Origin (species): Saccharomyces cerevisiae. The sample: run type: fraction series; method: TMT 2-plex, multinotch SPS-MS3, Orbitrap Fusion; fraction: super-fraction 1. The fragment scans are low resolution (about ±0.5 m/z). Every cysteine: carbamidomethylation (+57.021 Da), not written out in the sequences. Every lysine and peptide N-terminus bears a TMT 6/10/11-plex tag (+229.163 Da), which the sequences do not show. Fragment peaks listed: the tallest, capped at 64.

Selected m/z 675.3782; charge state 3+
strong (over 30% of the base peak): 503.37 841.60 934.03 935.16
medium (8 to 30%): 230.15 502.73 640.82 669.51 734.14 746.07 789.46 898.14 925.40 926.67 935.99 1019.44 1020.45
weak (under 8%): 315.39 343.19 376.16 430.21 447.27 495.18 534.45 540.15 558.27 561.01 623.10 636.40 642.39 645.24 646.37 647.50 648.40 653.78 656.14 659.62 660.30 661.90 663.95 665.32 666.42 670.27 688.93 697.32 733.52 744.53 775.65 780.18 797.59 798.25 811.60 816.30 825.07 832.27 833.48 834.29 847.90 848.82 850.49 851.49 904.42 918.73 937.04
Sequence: ISQWCDKNSAK (0.99)
Mods: only the fixed ones
Precursor error: -0.1 ppm
Matched intensity: 45%
Bond coverage: 9 of 10
Source protein: Actin patches distal protein 1 (APD1, P38281)
Residues: 106-116
Measured neutral mass: 2023.113 Da
What each peak is: 376.16 is y1, 447.27 is y2, 534.45 is y3, 648.40 is y4, 503.37 is y5²⁺, 561.01 is y6²⁺, 640.82 is y7²⁺, 734.14 is y8²⁺, 841.60 is y10²⁺, 343.19 is b1, 558.27 is b3, 744.53 is b4, 904.42 is b5, 1019.44 is b6, 688.93 is b7²⁺, 746.07 is b8²⁺, 789.46 is b9²⁺, 825.07 is b10²⁺, 669.51 is prec-H2O³⁺, 1020.45 is b6 isotope